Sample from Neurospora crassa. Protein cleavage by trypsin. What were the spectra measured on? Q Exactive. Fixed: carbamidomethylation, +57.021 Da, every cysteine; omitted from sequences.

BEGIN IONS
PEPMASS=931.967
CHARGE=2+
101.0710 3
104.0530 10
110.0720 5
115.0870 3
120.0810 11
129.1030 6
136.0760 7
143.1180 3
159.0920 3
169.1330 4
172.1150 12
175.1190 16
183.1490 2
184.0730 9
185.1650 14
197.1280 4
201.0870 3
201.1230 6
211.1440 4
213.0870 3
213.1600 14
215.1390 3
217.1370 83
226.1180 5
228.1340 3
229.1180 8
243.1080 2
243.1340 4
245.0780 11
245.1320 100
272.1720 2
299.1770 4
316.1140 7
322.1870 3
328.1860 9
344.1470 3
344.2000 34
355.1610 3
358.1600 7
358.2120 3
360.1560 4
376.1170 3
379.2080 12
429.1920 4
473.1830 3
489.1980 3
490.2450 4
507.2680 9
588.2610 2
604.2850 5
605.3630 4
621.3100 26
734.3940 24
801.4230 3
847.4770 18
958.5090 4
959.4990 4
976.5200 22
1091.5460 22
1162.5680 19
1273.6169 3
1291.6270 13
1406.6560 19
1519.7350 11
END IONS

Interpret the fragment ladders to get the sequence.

Precursor neutral mass is 1861.919 Da (m/z 931.967, charge state 2+).

y ions read from the C-terminal end; the starting point is water plus a proton (19.018):
y1 175.1190: +156.1012 = R
y2 322.1870: +147.0680 = F
y3 379.2080: +57.0210 = G
y4 507.2680: +128.0600 = Q
y5 621.3100: +114.0420 = N
y6 734.3940: +113.0840 = L/I
y7 847.4770: +113.0830 = L/I
y8 976.5200: +129.0430 = E
y9 1091.5460: +115.0260 = D
y11 1291.6270: +200.0810 = a gap (could be A + E, in either order)
y12 1406.6560: +115.0290 = D
y13 1519.7350: +113.0790 = L/I
Subtracting the last y ion from MH+: 343.19 = a gap, left open

Reading the b ions from the N-terminus, with a proton (1.007) as the start:
b2 245.1320: +244.1247 = a gap (could be F + P, or L/I + M, in either order)
b3 344.2000: +99.0680 = V

What the steps support is [244.1247 Da]VLD[200.0810 Da]DELLNQGFR; they leave the rest open. Leu and Ile weigh the same, so both are written L.

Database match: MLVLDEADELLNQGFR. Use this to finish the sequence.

244.1247 Da is ML, whose residues add up to 244.125.
200.0810 Da is EA, whose residues add up to 200.080.
Its calculated mass is 1861.924 Da, and the precursor gives 1861.919.

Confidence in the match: 99%
Peak annotations: 101.0710 Imm-Q; 104.0530 Imm-M; 120.0810 Imm-F; 175.1190 y1; 185.1650 LV-CO internal; 201.0870 EA internal; 201.1230 LD-CO internal; 213.1600 LV internal; 215.1390 EL-CO internal; 217.1370 a2; 228.1340 LN internal; 229.1180 LD internal; 243.1080 NQ internal; 243.1340 EL internal; 245.0780 DE internal; 245.1320 b2; 316.1140 DEA internal; 322.1870 y2; 328.1860 VLD internal; 344.2000 b3; 358.1600 LDE internal; 379.2080 y3; 490.2450 y4-NH3; 507.2680 y4; 604.2850 y5-NH3; 621.3100 y5; 734.3940 y6; 847.4770 y7; 958.5090 y8-H2O; 959.4990 y8-NH3; 976.5200 y8; 1091.5460 y9; 1273.6169 y11-H2O; 1291.6270 y11; 1406.6560 y12; 1519.7350 y13